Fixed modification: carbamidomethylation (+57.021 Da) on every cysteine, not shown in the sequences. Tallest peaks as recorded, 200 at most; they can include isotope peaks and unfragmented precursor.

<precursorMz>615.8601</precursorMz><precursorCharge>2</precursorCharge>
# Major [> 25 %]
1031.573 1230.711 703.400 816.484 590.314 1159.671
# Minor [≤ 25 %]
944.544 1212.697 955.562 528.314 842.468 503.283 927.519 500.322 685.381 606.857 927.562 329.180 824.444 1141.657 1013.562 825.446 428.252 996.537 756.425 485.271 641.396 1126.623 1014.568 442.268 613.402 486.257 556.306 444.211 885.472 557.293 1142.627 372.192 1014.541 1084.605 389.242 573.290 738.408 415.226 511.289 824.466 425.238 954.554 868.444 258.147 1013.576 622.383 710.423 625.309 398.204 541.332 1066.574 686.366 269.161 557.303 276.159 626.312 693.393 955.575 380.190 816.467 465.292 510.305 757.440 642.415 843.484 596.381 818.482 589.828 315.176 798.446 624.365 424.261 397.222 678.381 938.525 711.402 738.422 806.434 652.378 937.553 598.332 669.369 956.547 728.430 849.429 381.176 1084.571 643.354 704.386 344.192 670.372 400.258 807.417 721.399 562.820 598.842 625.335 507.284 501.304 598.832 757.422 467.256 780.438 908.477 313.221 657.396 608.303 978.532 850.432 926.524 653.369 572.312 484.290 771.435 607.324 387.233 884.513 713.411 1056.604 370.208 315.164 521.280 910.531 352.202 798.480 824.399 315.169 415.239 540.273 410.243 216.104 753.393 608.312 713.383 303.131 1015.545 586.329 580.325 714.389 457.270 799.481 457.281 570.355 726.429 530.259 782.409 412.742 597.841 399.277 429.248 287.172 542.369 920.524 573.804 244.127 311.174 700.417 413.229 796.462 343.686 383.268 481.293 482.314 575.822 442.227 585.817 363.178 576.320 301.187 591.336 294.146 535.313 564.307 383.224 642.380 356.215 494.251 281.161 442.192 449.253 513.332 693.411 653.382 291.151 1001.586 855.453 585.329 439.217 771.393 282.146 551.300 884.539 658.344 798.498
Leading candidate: AKSQILSNLEK - confident, 99%
Molecular formula: C53H95N15O18
Monoisotopic mass: 1229.6980 Da
Precursor error: +6.2 ppm
Matched intensity: 72%
Cleavages seen: 10 of 10
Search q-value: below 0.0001
Fragment ions: y2-H2O at 258.147 | b3-H2O at 269.161 | y2 at 276.159 | b3 at 287.172 | internal SQI-H2O at 311.174 | internal LSN at 315.169 | internal SQI at 329.180 | y6-NH3(2+) at 343.686 | internal KSQ at 344.192 | y6(2+) at 352.202 | a4 at 387.233 | y3 at 389.242 | b4-H2O at 397.222 | b4-NH3 at 398.204 | b8-H2O(2+) at 412.742 | b8-NH3(2+) at 413.229 | b4 at 415.226 | internal ILSN at 428.252 | internal SQIL at 442.268 | internal SNLE at 444.211 | internal KSQI at 457.281 | y4-H2O at 485.271 | y4-NH3 at 486.257 | a5 at 500.322 | y4 at 503.283 | y9-H2O(2+) at 507.284 | b5-H2O at 510.305 | b5-NH3 at 511.289 | b5 at 528.314 | y5-H2O at 572.312 | y5-NH3 at 573.290 | y5 at 590.314 | precursor-H2O(2+) at 606.857 | a6 at 613.402 | b6-NH3 at 624.365 | b6 at 641.396 | y6-H2O at 685.381 | y6-NH3 at 686.366 | y6 at 703.400 | b7-H2O at 710.423 | b7-NH3 at 711.402 | b7 at 728.430 | y7-H2O at 798.480 | y7-H2O iso1 at 799.481 | y7 at 816.484 | b8-H2O at 824.466 | b8 at 842.468 | y8-H2O at 926.524 | y8-NH3 at 927.519 | a9 at 927.562 | b9-H2O at 937.553 | b9-NH3 at 938.525 | y8 at 944.544 | b9 at 955.562 | y9-H2O at 1013.562 | y9-NH3 at 1014.541 | y9-H2O iso1 at 1014.568 | y9-NH3 iso1 at 1015.545 | y9 at 1031.573 | a10 at 1056.604 | b10-H2O at 1066.574 | b10 at 1084.605 | y10-H2O at 1141.657 | y10-NH3 at 1142.627 | y10 at 1159.671 | precursor at 1230.711

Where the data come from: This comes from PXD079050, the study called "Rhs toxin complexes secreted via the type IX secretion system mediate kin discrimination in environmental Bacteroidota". Sample organism: Chryseobacterium nematophagum. Recorded for this sample: material: culture supernatant (secreted proteins); time: overnight culture; extract: TCA precipitation. Digested with trypsin. Which instrument? timsTOF HT.